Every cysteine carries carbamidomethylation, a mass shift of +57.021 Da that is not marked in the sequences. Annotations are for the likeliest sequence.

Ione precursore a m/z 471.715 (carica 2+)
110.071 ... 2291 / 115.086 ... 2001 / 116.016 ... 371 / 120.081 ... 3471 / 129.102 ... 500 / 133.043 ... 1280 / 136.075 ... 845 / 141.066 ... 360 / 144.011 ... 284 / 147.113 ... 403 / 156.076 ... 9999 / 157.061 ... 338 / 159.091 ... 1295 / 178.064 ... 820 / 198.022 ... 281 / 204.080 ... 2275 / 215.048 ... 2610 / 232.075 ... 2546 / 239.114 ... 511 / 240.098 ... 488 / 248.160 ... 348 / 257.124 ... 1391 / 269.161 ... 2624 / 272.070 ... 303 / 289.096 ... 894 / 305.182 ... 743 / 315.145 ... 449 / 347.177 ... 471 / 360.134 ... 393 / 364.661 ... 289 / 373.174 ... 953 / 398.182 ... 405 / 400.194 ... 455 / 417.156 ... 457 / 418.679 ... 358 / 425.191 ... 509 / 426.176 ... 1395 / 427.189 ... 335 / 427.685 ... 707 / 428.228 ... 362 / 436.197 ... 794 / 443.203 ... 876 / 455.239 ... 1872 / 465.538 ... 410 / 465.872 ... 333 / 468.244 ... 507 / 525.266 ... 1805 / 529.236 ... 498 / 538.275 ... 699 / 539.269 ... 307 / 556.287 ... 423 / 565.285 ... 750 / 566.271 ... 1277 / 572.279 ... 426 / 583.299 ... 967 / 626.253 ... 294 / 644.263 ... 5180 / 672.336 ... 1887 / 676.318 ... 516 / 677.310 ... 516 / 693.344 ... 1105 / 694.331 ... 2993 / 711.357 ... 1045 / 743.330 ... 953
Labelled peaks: 156.076 is y1; 694.331 is y5-NH3; 269.161 is y2; 232.075 is b2; 110.071 is imm H; 204.080 is a2; 455.239 is y3; 257.124 is QQ internal; 159.091 is imm W; 133.043 is imm C(cam); 566.271 is y4-NH3; 711.357 is y5; 583.299 is y4; 289.096 is CQ internal; 443.203 is QQW internal; 436.197 is y6(2+); 565.285 is y4-H2O; 427.685 is y6-NH3(2+); 417.156 is CQQ internal; 315.145 is QW internal; 556.287 is QQWL internal; 360.134 is b3; 428.228 is QWL internal
Suggested sequence: ACQQWLH, probability 50% / ACQQWIH, probability 50%
Mass alone cannot separate the I and L versions.
Neutral mass: 941.415 Da

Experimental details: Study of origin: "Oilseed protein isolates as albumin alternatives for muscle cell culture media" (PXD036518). Sample details: organism: Brassica napus; material: rapeseed protein isolate; extract: alkaline extraction, acid precipitation, soluble at pH 7.2, ultrafiltration 3 kDa. Protease for the digest: trypsin. The peptide ions were fragmented by HCD; the mass spectrometer was Orbitrap Exploris 480.